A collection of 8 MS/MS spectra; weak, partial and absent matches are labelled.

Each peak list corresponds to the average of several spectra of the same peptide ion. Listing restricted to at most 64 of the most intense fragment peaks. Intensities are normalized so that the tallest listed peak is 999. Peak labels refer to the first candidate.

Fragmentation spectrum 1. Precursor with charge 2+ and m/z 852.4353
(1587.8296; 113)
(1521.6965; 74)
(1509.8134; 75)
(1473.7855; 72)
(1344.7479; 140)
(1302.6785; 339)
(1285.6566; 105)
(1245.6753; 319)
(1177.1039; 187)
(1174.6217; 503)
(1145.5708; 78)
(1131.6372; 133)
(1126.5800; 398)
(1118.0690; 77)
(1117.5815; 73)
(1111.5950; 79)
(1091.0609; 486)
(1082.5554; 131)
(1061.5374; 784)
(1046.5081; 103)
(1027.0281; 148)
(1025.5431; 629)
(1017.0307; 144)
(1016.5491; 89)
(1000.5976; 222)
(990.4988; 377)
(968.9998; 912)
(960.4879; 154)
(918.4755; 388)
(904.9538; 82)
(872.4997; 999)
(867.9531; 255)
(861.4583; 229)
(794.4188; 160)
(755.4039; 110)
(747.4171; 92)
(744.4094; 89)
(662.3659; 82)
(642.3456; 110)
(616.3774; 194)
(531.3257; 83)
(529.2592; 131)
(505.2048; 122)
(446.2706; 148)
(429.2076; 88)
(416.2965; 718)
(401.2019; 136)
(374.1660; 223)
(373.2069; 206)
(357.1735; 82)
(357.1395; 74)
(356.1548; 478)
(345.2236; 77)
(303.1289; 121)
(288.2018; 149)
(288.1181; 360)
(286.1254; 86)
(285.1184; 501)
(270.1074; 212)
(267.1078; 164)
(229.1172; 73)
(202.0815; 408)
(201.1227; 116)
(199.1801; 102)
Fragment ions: 270.1074 [b3-H2O] | 288.1181 [b3] | 288.2018 [y2] | 345.2236 [y3] | 373.2069 [a4] | 401.2019 [b4] | 446.2706 [y4] | 616.3774 [y6] | 747.4171 [y7] | 861.4583 [y8] | 990.4988 [y9] | 1061.5374 [y10] | 1174.6217 [y11] | 1285.6566 [y12-H2O]
Plausible peptides:
1) ATDIQ[+0.9840]LAENMGITGLR (prob. 99%)
Bond coverage: 11 of 15
Order taken from the database: A1-D3, G11-I12, L15-R16

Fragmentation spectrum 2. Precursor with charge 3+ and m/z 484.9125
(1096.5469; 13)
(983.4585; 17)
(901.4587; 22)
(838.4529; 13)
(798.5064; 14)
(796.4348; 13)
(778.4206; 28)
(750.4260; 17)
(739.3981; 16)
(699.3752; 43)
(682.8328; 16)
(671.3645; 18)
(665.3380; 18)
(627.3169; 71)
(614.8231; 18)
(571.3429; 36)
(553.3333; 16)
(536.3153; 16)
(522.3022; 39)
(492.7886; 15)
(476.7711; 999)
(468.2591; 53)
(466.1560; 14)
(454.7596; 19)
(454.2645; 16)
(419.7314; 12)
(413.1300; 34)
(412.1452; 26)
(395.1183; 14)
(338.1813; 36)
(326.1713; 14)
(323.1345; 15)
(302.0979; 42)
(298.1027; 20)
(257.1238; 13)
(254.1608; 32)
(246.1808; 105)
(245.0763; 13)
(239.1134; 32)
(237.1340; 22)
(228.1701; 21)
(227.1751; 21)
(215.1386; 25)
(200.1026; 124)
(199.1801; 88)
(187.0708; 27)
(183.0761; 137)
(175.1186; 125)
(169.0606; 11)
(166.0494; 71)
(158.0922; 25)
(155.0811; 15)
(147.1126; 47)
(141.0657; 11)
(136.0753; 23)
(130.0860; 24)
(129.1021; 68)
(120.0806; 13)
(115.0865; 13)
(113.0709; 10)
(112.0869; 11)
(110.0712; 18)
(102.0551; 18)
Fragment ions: 102.0551 [Imm-E] | 112.0869 [Imm-R-NH3] | 120.0806 [Imm-F] | 136.0753 [Imm-Y] | 158.0922 [y1-NH3] | 169.0606 [int(GE-H2O)] | 175.1186 [y1] | 183.0761 [b2-NH3] | 187.0708 [int(GE)] | 200.1026 [b2] | 215.1386 [int(TL)] | 239.1134 [b3-H2O] | 245.0763 [int(ED)] | 254.1608 [int(PR)] | 257.1238 [b3] | 302.0979 [int(GED)] | 419.7314 [y6-NH3 2+] | 468.2591 [y7-NH3 2+] | 476.7711 [y7 2+] | 536.3153 [y4] | 627.3169 [y10 2+] | 665.3380 [int(PRYFT)] | 682.8328 [y11-NH3 2+] | 699.3752 [y5] | 778.4206 [int(PRYFTL)] | 838.4529 [y6-NH3]
Plausible peptides:
1) AQGEDPRYFTLR (prob. 99%)
Bond coverage: 6 of 11
Order taken from the database: A1-Q2, E4-D5, P6-R7, F9-L11

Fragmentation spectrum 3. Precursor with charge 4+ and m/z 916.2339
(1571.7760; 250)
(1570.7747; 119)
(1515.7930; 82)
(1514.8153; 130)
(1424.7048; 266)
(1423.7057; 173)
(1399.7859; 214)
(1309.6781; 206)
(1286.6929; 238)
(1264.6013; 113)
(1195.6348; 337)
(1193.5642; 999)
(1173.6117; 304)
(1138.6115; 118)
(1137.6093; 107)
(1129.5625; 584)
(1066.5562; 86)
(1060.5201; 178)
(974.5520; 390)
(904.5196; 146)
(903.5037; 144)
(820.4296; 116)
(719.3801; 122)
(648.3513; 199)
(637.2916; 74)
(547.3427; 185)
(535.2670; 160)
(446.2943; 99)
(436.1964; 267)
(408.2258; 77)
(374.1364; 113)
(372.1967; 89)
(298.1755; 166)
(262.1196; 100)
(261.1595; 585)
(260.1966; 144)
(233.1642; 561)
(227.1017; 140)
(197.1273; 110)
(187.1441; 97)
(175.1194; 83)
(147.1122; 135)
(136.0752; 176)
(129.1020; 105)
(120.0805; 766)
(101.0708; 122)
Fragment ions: 101.0708 [Imm-Q] | 175.1194 [y1] | 372.1967 [b7 2+] | 374.1364 [int(PEM[+15.9949])] | 436.1964 [y4] | 535.2670 [y5] | 648.3513 [y6] | 719.3801 [y7] | 820.4296 [y8] | 1060.5201 [b10] | 1129.5625 [y11-CH4SO] | 1173.6117 [b11] | 1193.5642 [y11] | 1264.6013 [y12] | 1286.6929 [b12] | 1399.7859 [b13] | 1514.8153 [b14] | 1515.7930 [y15-CH4SO]
Plausible peptides:
1) ARLDVSTTESLLIDKAQQLTLTAPEM[+15.9949]TALVGGM[+15.9949]R (prob. 90%)
Bond coverage: 14 of 33
Order taken from the database: A1-T7, T8-S10, K15-T22, P24-M26, G31-M33

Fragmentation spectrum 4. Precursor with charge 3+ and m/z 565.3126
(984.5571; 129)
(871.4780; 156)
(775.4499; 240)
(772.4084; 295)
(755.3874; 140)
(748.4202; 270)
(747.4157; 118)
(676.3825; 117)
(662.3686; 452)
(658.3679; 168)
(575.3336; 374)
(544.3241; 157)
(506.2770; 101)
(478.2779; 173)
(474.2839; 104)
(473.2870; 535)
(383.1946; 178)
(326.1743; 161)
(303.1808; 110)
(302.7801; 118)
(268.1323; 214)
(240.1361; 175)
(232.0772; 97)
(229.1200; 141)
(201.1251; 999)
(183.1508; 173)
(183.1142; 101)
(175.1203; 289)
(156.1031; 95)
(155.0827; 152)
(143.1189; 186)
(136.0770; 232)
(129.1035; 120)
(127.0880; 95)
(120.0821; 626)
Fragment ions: 127.0880 [int(GP-CO)] | 155.0827 [int(GP)] | 175.1203 [y1] | 201.1251 [a2] | 229.1200 [b2] | 268.1323 [b3-H2O] | 303.1808 [y2] | 326.1743 [int(PID)] | 383.1946 [b4] | 473.2870 [y4] | 474.2839 [y4 isotope] | 544.3241 [y5] | 658.3679 [y6] | 755.3874 [y7-NH3] | 772.4084 [y7] | 871.4780 [y8] | 984.5571 [y9]
Plausible peptides:
1) DIGPIDVLVNNAGIQR (prob. 99%)
Bond coverage: 10 of 15
Order taken from the database: D1-I2, G3-P4, I5-V7, G13-I14

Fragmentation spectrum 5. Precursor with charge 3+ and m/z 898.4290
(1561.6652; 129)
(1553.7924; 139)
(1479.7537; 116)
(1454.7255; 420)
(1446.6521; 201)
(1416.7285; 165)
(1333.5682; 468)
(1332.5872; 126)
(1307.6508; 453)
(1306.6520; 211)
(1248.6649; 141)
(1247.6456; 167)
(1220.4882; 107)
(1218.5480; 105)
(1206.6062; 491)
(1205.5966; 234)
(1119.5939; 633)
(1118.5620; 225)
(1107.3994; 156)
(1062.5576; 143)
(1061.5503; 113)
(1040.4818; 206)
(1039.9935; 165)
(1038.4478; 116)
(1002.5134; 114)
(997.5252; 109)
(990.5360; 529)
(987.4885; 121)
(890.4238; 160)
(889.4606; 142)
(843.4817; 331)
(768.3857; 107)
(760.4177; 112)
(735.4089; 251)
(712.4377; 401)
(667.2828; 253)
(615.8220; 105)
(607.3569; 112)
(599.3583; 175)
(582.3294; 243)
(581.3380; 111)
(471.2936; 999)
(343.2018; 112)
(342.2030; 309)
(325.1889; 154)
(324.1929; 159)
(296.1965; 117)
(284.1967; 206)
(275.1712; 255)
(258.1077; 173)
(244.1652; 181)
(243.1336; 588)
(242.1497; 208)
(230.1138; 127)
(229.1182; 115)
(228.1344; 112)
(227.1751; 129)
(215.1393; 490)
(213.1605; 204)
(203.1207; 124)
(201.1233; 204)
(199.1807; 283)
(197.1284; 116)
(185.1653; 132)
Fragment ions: 230.1138 [y4-H2O 2+] | 1002.5134 [b10-NH3] | 1038.4478 [y9] | 1039.9935 [y19 2+] | 1040.4818 [y19 2+ isotope] | 1561.6652 [y14]
Plausible peptides:
1) ATQSQVFVSAISAEHVIDMSDENSK (prob. 60%)

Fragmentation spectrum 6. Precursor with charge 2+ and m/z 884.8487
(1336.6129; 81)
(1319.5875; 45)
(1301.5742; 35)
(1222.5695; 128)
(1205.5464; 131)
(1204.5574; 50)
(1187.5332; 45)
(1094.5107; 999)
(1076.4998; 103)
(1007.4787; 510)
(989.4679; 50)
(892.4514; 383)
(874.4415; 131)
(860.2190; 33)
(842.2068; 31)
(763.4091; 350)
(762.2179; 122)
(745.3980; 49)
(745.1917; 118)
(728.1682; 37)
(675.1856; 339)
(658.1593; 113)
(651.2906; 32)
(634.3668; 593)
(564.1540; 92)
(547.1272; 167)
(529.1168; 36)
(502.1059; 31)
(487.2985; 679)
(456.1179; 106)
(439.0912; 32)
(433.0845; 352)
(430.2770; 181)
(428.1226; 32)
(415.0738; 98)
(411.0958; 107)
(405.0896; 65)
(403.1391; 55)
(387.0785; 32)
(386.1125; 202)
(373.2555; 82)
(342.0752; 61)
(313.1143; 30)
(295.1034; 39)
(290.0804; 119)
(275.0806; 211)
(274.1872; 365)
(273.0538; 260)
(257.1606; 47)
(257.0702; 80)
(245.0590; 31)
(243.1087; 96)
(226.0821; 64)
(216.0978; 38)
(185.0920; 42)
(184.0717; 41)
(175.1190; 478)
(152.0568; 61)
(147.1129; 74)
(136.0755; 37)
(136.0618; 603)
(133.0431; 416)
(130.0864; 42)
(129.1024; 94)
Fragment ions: 133.0431 [Imm-C(cam)] | 175.1190 [y1] | 216.0978 [int(QS)] | 243.1087 [int(NQ)] | 245.0590 [a2] | 257.1606 [y2-NH3] | 273.0538 [b2] | 274.1872 [y2] | 275.0806 [int(C[+57.0215]N)] | 290.0804 [int(EC[+57.0215])] | 373.2555 [y3] | 403.1391 [int(C[+57.0215]NQ)] | 405.0896 [a3] | 415.0738 [b3-H2O] | 430.2770 [y4] | 433.0845 [b3] | 487.2985 [y5] | 529.1168 [b4-H2O] | 547.1272 [b4] | 634.3668 [y6] | 658.1593 [b5-NH3] | 675.1856 [b5] | 745.1917 [b6-NH3] | 745.3980 [y7-H2O] | 762.2179 [b6] | 763.4091 [y7] | 860.2190 [b7-NH3] | 874.4415 [y8-H2O] | 892.4514 [y8] | 989.4679 [y9-H2O] | 1007.4787 [y9] | 1076.4998 [y10-H2O] | 1094.5107 [y10] | 1204.5574 [y11-H2O] | 1205.5464 [y11-NH3] | 1222.5695 [y11] | 1319.5875 [y12-NH3] | 1336.6129 [y12]
Plausible peptides:
1) C[+39.9949]EC[+57.0215]NQSDEEFGGVVR (prob. 99%)
Bond coverage: 13 of 14
Order taken from the database: C1-E2

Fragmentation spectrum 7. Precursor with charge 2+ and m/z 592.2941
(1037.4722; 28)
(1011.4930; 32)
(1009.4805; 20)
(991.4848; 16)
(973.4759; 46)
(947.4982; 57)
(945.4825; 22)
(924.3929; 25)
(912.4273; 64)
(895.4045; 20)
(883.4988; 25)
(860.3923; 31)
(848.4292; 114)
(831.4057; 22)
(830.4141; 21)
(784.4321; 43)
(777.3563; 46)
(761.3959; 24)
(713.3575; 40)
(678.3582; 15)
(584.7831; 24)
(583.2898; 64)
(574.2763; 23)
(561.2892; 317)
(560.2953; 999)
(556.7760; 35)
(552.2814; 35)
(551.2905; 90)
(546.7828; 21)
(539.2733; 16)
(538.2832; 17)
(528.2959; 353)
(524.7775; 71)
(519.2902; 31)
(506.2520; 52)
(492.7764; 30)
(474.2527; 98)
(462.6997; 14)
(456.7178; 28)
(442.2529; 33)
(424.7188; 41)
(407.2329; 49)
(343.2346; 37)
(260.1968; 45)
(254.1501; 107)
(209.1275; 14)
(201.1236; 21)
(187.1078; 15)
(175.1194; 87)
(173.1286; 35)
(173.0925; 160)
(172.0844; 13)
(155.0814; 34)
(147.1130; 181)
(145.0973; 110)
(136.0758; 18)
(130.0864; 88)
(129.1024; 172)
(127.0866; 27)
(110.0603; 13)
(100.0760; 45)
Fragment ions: 129.1024 [y1-H2O] | 130.0864 [y1-NH3] | 145.0973 [a2] | 147.1130 [y1] | 155.0814 [b2-H2O] | 173.0925 [b2] | 254.1501 [b3-H2O] | 260.1968 [y2] | 343.2346 [y3-CH4SO] | 407.2329 [y3] | 424.7188 [y7-CH4SO 2+] | 456.7178 [y7 2+] | 462.6997 [b8 2+] | 474.2527 [y8-CH4SO 2+] | 506.2520 [y8 2+] | 524.7775 [y9-CH4SO 2+] | 556.7760 [y9 2+] | 560.2953 [p-CH4SO 2+] | 583.2898 [p-H2O 2+] | 678.3582 [y5] | 713.3575 [b7-CH4SO] | 761.3959 [y6-CH4SO] | 777.3563 [b7] | 848.4292 [y7-CH4SO] | 860.3923 [b8-CH4SO] | 895.4045 [y7-NH3] | 912.4273 [y7] | 924.3929 [b8] | 947.4982 [y8-CH4SO] | 973.4759 [b9-CH4SO] | 1009.4805 [a9] | 1011.4930 [y8] | 1037.4722 [b9]
Plausible peptides:
1) ATVSM[+15.9949]RDM[+15.9949]LK (prob. 99%)
Bond coverage: 7 of 9
Order taken from the database: S4-M5, R6-D7

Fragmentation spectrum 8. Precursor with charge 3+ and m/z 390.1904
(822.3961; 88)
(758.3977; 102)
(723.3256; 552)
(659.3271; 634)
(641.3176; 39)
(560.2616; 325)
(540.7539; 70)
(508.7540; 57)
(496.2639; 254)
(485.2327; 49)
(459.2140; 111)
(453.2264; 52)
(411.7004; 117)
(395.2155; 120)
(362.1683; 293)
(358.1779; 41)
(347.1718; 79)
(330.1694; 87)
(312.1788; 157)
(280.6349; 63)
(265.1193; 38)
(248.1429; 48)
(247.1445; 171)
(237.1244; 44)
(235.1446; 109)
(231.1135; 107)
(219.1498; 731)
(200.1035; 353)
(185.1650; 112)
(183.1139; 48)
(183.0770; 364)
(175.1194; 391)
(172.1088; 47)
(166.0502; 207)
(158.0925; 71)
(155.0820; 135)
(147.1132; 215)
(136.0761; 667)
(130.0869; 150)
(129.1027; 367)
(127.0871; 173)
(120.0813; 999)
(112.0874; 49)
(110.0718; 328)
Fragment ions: 110.0718 [Imm-H] | 112.0874 [Imm-R-NH3] | 120.0813 [Imm-F] | 136.0761 [Imm-Y] | 158.0925 [y1-NH3] | 172.1088 [a2] | 175.1194 [y1] | 183.0770 [b2-NH3] | 200.1035 [b2] | 219.1498 [int(FV-CO)] | 237.1244 [int(YT-CO)] | 247.1445 [int(FV)] | 248.1429 [int(FV) isotope] | 265.1193 [int(YT)] | 280.6349 [y4 2+] | 312.1788 [y2] | 330.1694 [y5-CH4SO 2+] | 347.1718 [b3] | 362.1683 [y5 2+] | 395.2155 [y3-CH4SO] | 411.7004 [y6 2+] | 459.2140 [y3] | 485.2327 [y7 2+] | 496.2639 [y4-CH4SO] | 540.7539 [y8-NH3 2+] | 560.2616 [y4] | 659.3271 [y5-CH4SO] | 723.3256 [y5] | 758.3977 [y6-CH4SO] | 822.3961 [y6]
Plausible peptides:
1) AQFVYTM[+15.9949]HR (prob. 99%)
Bond coverage: 7 of 8
Order taken from the database: A1-Q2

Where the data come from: Organism: Escherichia coli. Peptides were fragmented with HCD.